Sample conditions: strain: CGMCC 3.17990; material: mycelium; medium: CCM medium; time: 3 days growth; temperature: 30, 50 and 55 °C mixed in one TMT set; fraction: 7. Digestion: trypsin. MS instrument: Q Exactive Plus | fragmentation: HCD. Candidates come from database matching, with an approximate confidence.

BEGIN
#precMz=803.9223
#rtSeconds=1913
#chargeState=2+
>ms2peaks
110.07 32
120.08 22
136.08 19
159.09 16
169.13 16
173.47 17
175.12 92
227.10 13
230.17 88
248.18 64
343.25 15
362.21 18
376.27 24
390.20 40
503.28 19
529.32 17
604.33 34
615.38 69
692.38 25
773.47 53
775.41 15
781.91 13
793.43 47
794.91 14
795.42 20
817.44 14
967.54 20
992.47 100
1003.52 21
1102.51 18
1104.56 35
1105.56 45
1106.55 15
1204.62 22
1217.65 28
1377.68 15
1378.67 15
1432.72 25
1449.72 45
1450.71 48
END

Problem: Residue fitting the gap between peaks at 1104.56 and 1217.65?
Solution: The gap is 113.09, which matches leucine or isoleucine (L/I), residue mass 113.08.

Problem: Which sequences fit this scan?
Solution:
#1 (+229.16)-C(+57.02)LTWSDIVLDR: 0.99

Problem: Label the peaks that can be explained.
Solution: y_1+ 175.12 | y_5+ 615.38 | y_7+ 817.44 | y_8+ 1003.52 | y_9+ 1104.56 | y_10+ 1217.65 | b_1+ 390.20 | b_2+ 503.28 | b_3+ 604.33 | b_6+ 992.47 | b_7+ 1105.56 | b_8+ 1204.62 | b_10+ 1432.72 | a_1+ 362.21 | precursor-H2O++ 794.91 | imm W 159.09 | intact tag 230.17 | precursor-H2O++ M+1 795.42